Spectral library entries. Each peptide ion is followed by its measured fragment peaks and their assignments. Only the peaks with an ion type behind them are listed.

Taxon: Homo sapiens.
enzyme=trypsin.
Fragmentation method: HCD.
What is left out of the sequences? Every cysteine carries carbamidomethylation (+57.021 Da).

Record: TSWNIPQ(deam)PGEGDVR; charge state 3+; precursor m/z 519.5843
155.082 38 PG internal
159.092 79 immonium W
161.093 59 a(2)
175.120 62 y(1)
189.087 66 b(2)
199.109 113 PQ(deam)-CO internal
227.103 323 PQ(deam) internal
274.188 491 y(2)
284.124 46 Q(deam)PG internal
301.131 165 WN internal
356.175 16 y(7)-H2O 2+
357.156 59 b(3)-H2O
365.181 955 y(7) 2+
375.167 36 b(3)
388.162 40 SWN internal
414.214 49 WNI internal
446.237 145 y(4)
456.173 202 PGEGD internal
469.223 95 y(9)-H2O 2+
471.200 39 b(4)-H2O
478.230 177 y(9) 2+
489.211 244 b(4)
557.275 48 y(5)-H2O
574.301 102 a(5)
584.281 104 b(5)-H2O
585.271 170 b(5)-NH3
602.295 391 b(5)
632.301 288 y(6)
699.349 43 b(6)
729.354 999 y(7)
828.399 74 b(7)
840.388 44 y(8)-H2O
858.403 36 y(8)
955.454 81 y(9)
Match probability: 99%

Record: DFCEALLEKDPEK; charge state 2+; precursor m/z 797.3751
120.081 134 immonium F
129.102 184 y(1)-H2O
130.086 99 y(1)-NH3
133.043 520 immonium C(cam)
147.113 183 y(1)
227.102 128 PE internal
235.107 719 a(2)
258.145 128 y(2)-H2O
262.085 128 CE-CO internal
263.102 221 b(2)
276.155 99 y(2)
290.080 234 CE internal
298.212 62 ALL internal
314.170 54 EAL internal
355.197 49 y(3)-H2O
361.117 361 CEA internal
373.173 56 EKD internal
373.207 999 y(3)
423.133 294 b(3)
427.253 61 EALL internal
474.203 60 CEAL internal
486.255 125 LEKD internal
488.234 172 y(4)
552.176 205 b(4)
595.217 58 a(5)
598.318 58 y(5)-H2O
616.331 230 y(5)
623.211 222 b(5)
666.325 63 y(11) 2+
727.360 86 y(6)-H2O
736.295 116 b(6)
745.371 236 y(6)
840.439 75 y(7)-H2O
849.375 69 b(7)
858.454 345 y(7)
971.539 230 y(8)
1042.578 330 y(9)
1171.618 169 y(10)
1221.539 175 b(10)
Match probability: 99%

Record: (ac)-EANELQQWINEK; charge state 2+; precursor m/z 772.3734
101.071 382 immonium Q
102.055 374 immonium E
129.102 645 y(1)-H2O
130.086 375 y(1)-NH3
144.065 247 a(1)
147.112 580 y(1)
159.091 291 immonium W
172.060 999 b(1)
243.097 309 b(2)
258.144 369 y(2)-H2O
276.155 213 y(2)
315.129 618 ANE internal
357.139 254 b(3)
357.176 178 NEL internal
390.198 957 y(3)
486.181 574 b(4)
503.279 424 y(4)
689.361 462 y(5)
800.390 156 y(6)-NH3
817.415 257 y(6)
928.450 269 y(7)-NH3
945.466 202 y(7)
1058.558 297 y(8)
Match probability: 99%

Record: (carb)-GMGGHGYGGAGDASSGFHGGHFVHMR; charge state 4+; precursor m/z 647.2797
187.072 50 DA internal
195.089 165 GH internal
237.136 48 VH internal
244.093 115 AGD internal
252.110 206 GGH internal
285.136 56 FH internal
306.160 135 y(2)
309.131 95 GGHG internal
399.182 51 GFHG internal
426.196 97 y(3)-NH3
443.221 342 y(3)
470.733 85 y(8) 2+
483.179 166 b(5)
539.263 398 y(9) 2+
540.194 165 b(6)
542.290 239 y(4)
612.802 90 y(10) 2+
641.310 168 y(11) 2+
684.825 346 y(12) 2+
689.358 290 y(5)
703.263 147 b(7)
719.332 49 y(13)-H2O 2+
728.340 351 y(13) 2+
760.289 148 b(8)
763.859 216 y(14) 2+
764.356 292 y(14) 2+ isotope
817.307 603 b(9)
821.373 54 y(15) 2+
821.875 98 y(15) 2+ isotope
826.423 160 y(6)
849.885 124 y(16) 2+
850.382 181 y(16) 2+ isotope
883.437 289 y(7)
888.349 127 b(10)
923.436 118 y(8)-NH3
940.463 999 y(8)
1077.516 235 y(9)
Match probability: 99%